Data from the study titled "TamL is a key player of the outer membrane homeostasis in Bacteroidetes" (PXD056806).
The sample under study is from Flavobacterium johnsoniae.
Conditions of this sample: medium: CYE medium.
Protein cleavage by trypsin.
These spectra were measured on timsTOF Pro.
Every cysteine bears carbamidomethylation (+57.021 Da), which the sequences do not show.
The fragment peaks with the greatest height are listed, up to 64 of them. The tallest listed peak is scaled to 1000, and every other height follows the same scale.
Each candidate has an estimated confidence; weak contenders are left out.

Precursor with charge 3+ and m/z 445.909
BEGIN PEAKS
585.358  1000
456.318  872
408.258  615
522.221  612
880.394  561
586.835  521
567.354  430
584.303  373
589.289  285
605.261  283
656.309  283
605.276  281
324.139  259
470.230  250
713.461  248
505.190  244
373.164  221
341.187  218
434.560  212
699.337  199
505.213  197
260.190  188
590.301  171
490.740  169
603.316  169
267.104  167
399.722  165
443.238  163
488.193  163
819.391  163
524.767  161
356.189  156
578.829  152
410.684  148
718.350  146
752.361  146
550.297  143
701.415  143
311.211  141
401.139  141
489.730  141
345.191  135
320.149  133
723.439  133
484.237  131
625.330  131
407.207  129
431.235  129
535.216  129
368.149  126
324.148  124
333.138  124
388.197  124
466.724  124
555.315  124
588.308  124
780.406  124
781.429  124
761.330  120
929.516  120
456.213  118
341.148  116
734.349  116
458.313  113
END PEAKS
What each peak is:
y4+	456.318
y5+ +E	585.358
y6+ +K	713.461
y8+ +DT	929.516
y10++ +DK	586.835
b4+	522.221
b7+ +TKE	880.394
y5-H2O+	567.354
b4-NH3+	505.190
b5-H2O+	605.261
b6-NH3+	734.349
Sequence: YDKDTKEPVIK 0.99
Mods: none
Bond coverage: 6 of 10
Protein: Small ribosomal subunit protein uS8 (rpsH, A5FN07)
Location: 65-75
Species: Flavobacterium johnsoniae
Order not shown by the fragments: D2-K3, P8-K11